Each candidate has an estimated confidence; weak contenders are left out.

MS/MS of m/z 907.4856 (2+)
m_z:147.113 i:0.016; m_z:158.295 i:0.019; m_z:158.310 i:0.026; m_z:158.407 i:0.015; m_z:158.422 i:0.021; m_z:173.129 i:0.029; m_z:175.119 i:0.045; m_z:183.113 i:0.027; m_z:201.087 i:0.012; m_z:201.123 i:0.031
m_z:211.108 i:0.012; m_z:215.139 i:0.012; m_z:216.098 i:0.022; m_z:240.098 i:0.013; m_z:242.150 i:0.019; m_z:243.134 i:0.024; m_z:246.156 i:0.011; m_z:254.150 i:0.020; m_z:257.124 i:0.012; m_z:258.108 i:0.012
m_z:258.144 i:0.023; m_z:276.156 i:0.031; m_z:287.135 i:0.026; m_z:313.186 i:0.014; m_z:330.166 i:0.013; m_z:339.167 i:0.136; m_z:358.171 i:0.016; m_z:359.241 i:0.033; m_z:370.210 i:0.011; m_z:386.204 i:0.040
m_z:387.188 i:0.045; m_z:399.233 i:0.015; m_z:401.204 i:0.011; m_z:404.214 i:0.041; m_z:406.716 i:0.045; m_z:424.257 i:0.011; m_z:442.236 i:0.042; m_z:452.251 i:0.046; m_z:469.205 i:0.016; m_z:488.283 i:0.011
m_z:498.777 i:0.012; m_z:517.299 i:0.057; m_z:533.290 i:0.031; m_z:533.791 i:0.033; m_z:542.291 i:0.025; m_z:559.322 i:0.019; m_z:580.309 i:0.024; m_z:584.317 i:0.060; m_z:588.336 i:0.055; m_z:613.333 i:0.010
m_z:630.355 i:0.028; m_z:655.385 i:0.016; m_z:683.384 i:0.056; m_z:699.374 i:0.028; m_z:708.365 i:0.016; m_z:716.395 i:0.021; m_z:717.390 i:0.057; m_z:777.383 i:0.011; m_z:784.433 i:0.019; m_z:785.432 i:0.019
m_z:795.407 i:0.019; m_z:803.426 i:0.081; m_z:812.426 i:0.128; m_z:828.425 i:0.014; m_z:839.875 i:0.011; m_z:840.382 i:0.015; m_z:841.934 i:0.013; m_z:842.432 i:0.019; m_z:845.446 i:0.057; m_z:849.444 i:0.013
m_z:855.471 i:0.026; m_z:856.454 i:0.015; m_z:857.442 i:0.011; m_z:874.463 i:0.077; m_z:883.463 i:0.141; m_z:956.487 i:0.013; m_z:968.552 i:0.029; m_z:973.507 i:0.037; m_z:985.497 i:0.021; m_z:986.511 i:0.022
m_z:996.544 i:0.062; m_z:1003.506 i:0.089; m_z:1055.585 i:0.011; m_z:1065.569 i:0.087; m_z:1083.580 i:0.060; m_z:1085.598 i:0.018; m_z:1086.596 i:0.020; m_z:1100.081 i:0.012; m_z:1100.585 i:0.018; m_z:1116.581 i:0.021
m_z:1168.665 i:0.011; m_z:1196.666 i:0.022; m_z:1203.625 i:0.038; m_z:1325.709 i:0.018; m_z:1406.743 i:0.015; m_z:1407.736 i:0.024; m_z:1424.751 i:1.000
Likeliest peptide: RLEGQVEALSLEASQAL (0.99)
Modified residues: none
Explained intensity: 26%
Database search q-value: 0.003
Protein: Golgin A3 (Golga3, D3ZLD5)
Species: Rattus norvegicus
Observed mass: 1812.957 Da
Order taken from the database: R1-E3, G4-Q5, A13-A16
Peak labels:
m/z 883.46: b8
m/z 812.43: b7
m/z 1065.57: b10-H2O
m/z 996.54: b9
m/z 1083.58: b10
m/z 584.32: b5
m/z 683.38: b6
m/z 442.24: b8++
m/z 533.79: b10-H2O++ 13C
m/z 533.29: b10-H2O++
m/z 968.55: a9
m/z 287.14: internal ASQ
m/z 855.47: a8
m/z 542.29: b10++
m/z 1196.67: b11
m/z 842.43: b16++ 13C
m/z 784.43: a7
m/z 795.41: b7-NH3
m/z 1325.71: b12
m/z 358.17: internal ASQA
m/z 655.39: a6
m/z 399.23: b3
m/z 313.19: y3-H2O
m/z 330.17: internal SLE
m/z 841.93: b16++
m/z 498.78: b9++
m/z 1055.59: a10
m/z 401.20: y4-NH3
m/z 1168.67: a11

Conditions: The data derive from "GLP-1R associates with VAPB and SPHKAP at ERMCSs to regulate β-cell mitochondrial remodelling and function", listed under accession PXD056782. Organism of origin: Rattus norvegicus. Digestion was done with trypsin. Fragmentation by HCD; spectra measured on Q Exactive.